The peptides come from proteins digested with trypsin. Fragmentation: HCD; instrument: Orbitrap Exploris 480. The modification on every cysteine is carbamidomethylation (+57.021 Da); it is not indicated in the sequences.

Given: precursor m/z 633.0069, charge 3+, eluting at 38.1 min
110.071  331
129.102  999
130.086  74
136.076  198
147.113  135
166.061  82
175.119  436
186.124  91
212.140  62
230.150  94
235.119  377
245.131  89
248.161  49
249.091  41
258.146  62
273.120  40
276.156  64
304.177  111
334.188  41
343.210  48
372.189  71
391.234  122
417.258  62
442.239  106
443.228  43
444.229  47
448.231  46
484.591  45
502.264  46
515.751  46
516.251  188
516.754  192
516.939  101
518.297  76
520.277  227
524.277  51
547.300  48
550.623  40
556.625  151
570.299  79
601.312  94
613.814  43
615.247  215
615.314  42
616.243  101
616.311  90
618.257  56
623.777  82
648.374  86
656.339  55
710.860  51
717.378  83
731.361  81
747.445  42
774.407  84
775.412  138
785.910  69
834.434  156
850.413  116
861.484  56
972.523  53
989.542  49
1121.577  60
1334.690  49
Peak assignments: [(110.071, "imm H"), (212.140, "b2-18"), (230.150, "b2"), (248.161, "y2"), (442.239, "y4"), (524.277, "y15^3+"), (556.625, "y16^3+"), (656.339, "y6"), (717.378, "y14^2+"), (785.910, "y15^2+"), (834.434, "y16^2+"), (850.413, "y8"), (1121.577, "y11"), (1334.690, "y13")]
ID: TKPHVNVGTIGHVDHGKT (confidence 99%)
PTMs: none
Chemical formula: C82H133N27O25
Precursor mass error: +1.2 ppm
Bonds covered: 9 of 17
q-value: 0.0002
Termini: one end was not made by the enzyme